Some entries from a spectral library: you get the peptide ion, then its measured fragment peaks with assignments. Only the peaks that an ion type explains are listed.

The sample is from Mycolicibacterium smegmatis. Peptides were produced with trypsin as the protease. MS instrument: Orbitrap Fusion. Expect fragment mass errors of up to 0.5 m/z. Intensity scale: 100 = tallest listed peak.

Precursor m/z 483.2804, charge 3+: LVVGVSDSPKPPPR
157.08 17 y1-H2O
175.10 23 y1
185.19 100 a2
213.15 37 b2
272.11 7 y2
341.22 6 a4
369.20 18 y3 or b4
389.82 20 y7^2
447.51 11 y8^2
449.18 9 y4-NH3
466.27 77 y4
467.16 17 y4 iso1
490.87 30 y9^2
537.31 16 b6-H2O
559.86 7 y11-H2O^2
568.95 66 y11^2
594.38 7 y5
609.54 11 y12-H2O^2
618.57 59 y12^2
691.42 35 y6
692.44 12 y6 iso1
778.46 21 y7
779.40 10 y7 iso1
893.54 15 y8
894.55 4 y8 iso1
980.57 26 y9
981.51 10 y9 iso1
1136.63 9 y11
Match confidence: very high

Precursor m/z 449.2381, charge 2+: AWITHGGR
158.11 9 y1-NH3
159.13 13 imm. W
175.14 21 y1
213.54 44 y4^2
215.17 8 y2-NH3
230.18 54 a2
258.15 83 b2
264.30 15 y5^2
289.18 35 y3
320.82 19 y6^2
413.82 8 y7^2
426.27 46 y4
427.27 8 y4 iso1
509.37 8 y5-H2O
527.31 100 y5
528.25 20 y5 iso1
640.46 88 y6
641.45 23 y6 iso1
Match confidence: very high

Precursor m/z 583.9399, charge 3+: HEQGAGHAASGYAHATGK
129.19 8 y1-H2O
147.06 6 y1
186.15 4 y2-H2O
187.10 4 y2-NH3
204.23 12 y2
239.14 12 a2
249.16 8 b2-H2O
267.16 23 b2
305.24 16 y3
345.32 78 y11^3
358.23 4 y4-H2O
359.30 100 b7^2
376.26 14 y4
394.84 49 b8^2
430.39 19 b9^2
493.46 9 b11-H2O^2
502.39 11 b11^2
513.34 13 y5
575.25 13 b12-NH3^2 or b12-H2O^2
578.13 11 precursor-H2O^3
580.27 35 b6
678.42 4 y15^2
687.99 10 b14^2
717.37 5 b7
729.37 5 y7-H2O
742.61 4 y16^2
747.37 4 y7
798.02 5 y17-H2O^2
804.47 9 y8
805.45 4 y8 iso1
807.10 6 y17^2
873.48 4 y9-H2O
891.51 18 y9
892.49 10 y9 iso1
944.54 4 y10-H2O
962.51 21 y10
963.51 9 y10 iso1
1033.52 12 y11
1034.58 5 y11 iso1
1237.58 5 b13
1238.58 4 b13 iso1
Match confidence: very high

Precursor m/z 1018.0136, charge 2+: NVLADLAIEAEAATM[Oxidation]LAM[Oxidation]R
158.10 16 y1-NH3
175.10 51 y1
186.11 35 a2
214.16 38 b2
299.21 15 a3
322.28 42 y2
327.23 25 b3
376.21 100 y3-NH3
377.12 16 y3-NH3 iso1
398.19 15 b4
495.16 14 b5-H2O
496.21 15 b5-NH3
513.26 20 b5
598.29 19 a6
626.29 17 b6
697.46 25 b7
Match confidence: very high